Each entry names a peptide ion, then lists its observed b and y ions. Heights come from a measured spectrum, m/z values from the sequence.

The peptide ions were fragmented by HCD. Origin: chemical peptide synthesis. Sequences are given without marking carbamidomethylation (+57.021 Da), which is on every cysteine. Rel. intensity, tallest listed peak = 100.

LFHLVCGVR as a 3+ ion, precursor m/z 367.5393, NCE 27
137.597 1 y2++
166.108 1 y3++
175.119 22 y1+
199.613 1 b3++
246.123 8 y4++
256.155 2 b4++
261.160 1 b2+
274.187 7 y2+
295.658 1 y5++
305.689 1 b5++
331.209 65 y3+
398.219 87 b3+
420.729 64 y7++
491.239 100 y4+
494.263 48 y8++
511.303 24 b4+
590.308 48 y5+
610.371 9 b5+
703.392 92 y6+
840.451 2 y7+

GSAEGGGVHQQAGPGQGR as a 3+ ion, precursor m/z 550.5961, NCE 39
145.061 20 b2+
175.119 11 y1+
216.098 12 b3+
232.140 14 y2+
257.640 13 y5++
286.151 5 y6++
345.140 5 b4+
360.199 5 y3+
417.220 10 y4+
514.273 40 y5+
518.258 67 y10++
571.295 66 y6+
596.302 8 y12++
624.813 16 y13++
642.332 58 y7+
653.324 100 y14++
709.824 12 b16++
717.845 37 y15++
753.364 29 y16++
770.390 60 y8+
898.449 67 y9+
1035.508 33 y10+

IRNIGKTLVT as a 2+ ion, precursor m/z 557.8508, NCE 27
120.066 3 y1+
219.134 15 y2+
270.192 4 b2+
332.218 1 y3+
341.722 3 b6++
384.235 3 b3+
392.245 9 b7++
433.266 4 y4+
448.787 41 b8++
497.319 19 b4+
498.322 100 b9++
501.309 1 y9++
554.341 11 b5+
561.361 1 y5+
618.382 2 y6+
682.436 24 b6+
783.484 8 b7+
845.509 1 y8+
896.568 11 b8+
995.636 1 b9+

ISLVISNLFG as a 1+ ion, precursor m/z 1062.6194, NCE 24
314.207 15 b3+
413.276 57 b4+
526.360 24 b5+
613.392 11 b6+
727.435 56 b7+
840.519 100 b8+
987.587 75 b9+

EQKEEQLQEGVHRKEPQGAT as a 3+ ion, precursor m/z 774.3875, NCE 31
120.066 11 y1+
258.108 33 b2+
473.235 64 y5+
515.246 15 b4+
590.315 23 y11++
839.437 45 y15++
903.958 61 y16++
968.480 100 y17++
973.490 15 b16++
1032.527 47 y18++

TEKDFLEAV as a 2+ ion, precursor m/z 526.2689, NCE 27
118.086 70 y1+
189.123 100 y2+
231.098 19 b2+
318.166 8 y3+
359.193 3 b3+
367.690 7 b6++
411.224 3 y7++
432.211 45 b7++
467.729 29 b8++
474.219 9 b4+
621.288 15 b5+
734.372 39 b6+
821.440 31 y7+
863.415 92 b7+
934.452 54 b8+
950.483 3 y8+

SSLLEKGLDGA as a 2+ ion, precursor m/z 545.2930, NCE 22
147.076 38 y2+
175.071 27 b2+
262.103 22 y3+
288.155 42 b3+
375.187 1 y4+
401.239 28 b4+
401.719 3 y8++
432.209 8 y5+
458.261 50 y9++
472.258 11 b9++
500.769 16 b10++
501.777 8 y10++
530.282 13 b5+
560.304 27 y6+
658.377 3 b6+
689.346 100 y7+
715.398 3 b7+
802.430 100 y8+
828.483 30 b8+
915.515 36 y9+
943.509 35 b9+
1000.531 5 b10+
1002.547 2 y10+

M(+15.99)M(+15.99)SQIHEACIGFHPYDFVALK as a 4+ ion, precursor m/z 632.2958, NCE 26
147.113 36 y1+
260.197 10 y2+
295.078 14 b2+
380.659 7 b6++
445.181 24 b7++
476.761 100 y8++
525.556 20 b13+++
545.290 6 y9++
635.310 31 y16+++
645.767 19 b11++
647.335 39 y11++
673.005 19 y17+++
699.627 17 b17+++
703.877 20 y12++
715.691 22 y18+++
744.702 97 y19+++
783.892 31 y13++
787.831 20 b13++
793.714 25 y20+++
819.411 37 y14++
883.932 43 y15++
952.514 72 y8+
1048.937 11 b17++

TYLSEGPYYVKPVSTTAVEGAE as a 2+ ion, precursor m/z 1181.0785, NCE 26
148.060 27 y1+
219.098 25 y2+
265.118 60 b2+
276.119 21 y3+
378.202 41 b3+
405.162 100 y4+
465.234 22 b4+
504.230 55 y5+
575.267 23 y6+
594.277 24 b5+
651.298 20 b6+
676.315 25 y7+
864.395 19 y9+
911.415 17 b8+
929.467 27 b17++
979.001 24 b18++
1043.523 37 b19++
1060.516 37 y11+
1072.033 25 b20++
1074.478 12 b9+
1107.552 15 b21++
1173.546 70 b10+
1188.611 83 y12+
1287.679 26 y13+
1301.641 13 b11+
1450.742 27 y14+
1497.762 23 b13+
1710.859 40 y16+
1767.880 54 y17+
1857.927 25 b17+
1956.995 51 b18+

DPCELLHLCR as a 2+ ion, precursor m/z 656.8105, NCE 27
175.119 4 y1+
213.087 3 b2+
335.150 8 y2+
373.118 6 b3+
406.234 1 y6++
448.234 10 y3+
502.160 9 b4+
550.771 16 y8++
585.293 29 y4+
599.297 100 y9++
615.244 11 b5+
698.377 21 y5+
728.328 8 b6+
811.461 12 y6+
865.387 4 b7+
940.503 14 y7+
978.471 3 b8+
1100.534 10 y8+
1138.502 1 b9+

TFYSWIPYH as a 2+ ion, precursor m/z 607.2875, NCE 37
156.077 88 y1+
249.123 27 b2+
319.140 21 y2+
412.187 2 b3+
416.193 100 y3+
499.219 1 b4+
529.277 10 y4+
715.356 1 y5+
802.388 3 y6+
965.452 2 y7+

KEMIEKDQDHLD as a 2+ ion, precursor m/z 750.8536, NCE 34
134.045 2 y1+
247.129 27 y2+
258.145 62 b2+
384.188 94 y3+
389.185 65 b3+
499.215 34 y4+
500.223 16 y8++
501.750 2 b8++
502.269 45 b4+
556.765 9 y9++
559.263 4 b9++
622.285 31 y10++
627.273 35 y5+
627.793 100 b10++
631.312 25 b5+
684.335 76 b11++
686.806 18 y11++
742.300 61 y6+
759.407 16 b6+
870.395 60 y7+
874.434 16 b7+
999.438 75 y8+
1002.492 7 b8+
1112.522 43 y9+
1117.519 23 b9+
1243.562 46 y10+
1254.578 7 b10+
1372.605 13 y11+